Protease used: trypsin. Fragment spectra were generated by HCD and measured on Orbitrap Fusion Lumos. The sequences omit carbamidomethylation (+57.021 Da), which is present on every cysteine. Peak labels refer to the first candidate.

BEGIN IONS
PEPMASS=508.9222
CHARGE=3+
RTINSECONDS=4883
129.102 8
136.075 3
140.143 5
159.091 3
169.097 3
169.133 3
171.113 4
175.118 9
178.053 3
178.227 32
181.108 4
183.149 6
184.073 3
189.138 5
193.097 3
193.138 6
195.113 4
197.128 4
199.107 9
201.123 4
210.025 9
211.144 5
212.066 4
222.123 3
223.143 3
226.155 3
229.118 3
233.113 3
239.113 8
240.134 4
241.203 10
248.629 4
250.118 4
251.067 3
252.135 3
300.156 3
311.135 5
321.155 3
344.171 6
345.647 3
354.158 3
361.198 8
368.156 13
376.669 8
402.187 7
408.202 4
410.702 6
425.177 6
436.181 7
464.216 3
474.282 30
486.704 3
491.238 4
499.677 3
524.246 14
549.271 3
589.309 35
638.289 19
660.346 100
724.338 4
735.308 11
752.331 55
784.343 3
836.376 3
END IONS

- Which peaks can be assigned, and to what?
  175.118  y1 +R
361.198  y2 +W
474.282  y3 +I
589.309  y4 +D
660.346  y5 +A
239.113  b2 +TH
368.156  b3 +E
425.177  b4 +G
524.246  b5 +V
638.289  b6 +N
752.331  b7 +N
376.669  b7++
344.171  y2-NH3
311.135  b6-NH3++
735.308  b7-NH3
724.338  a7
201.123  int DI-CO
229.118  int DI
300.156  int IAD
159.091  immonium W

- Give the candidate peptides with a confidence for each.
  THEGVNNIADIWR
Match probability: 0.99

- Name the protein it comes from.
  Collagen alpha-4(VI) chain (CGI_10009194, K1PTA3, Magallana gigas), residues 1413 to 1425; number of other genes with the same peptide: 1.

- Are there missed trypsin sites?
  No missed sites.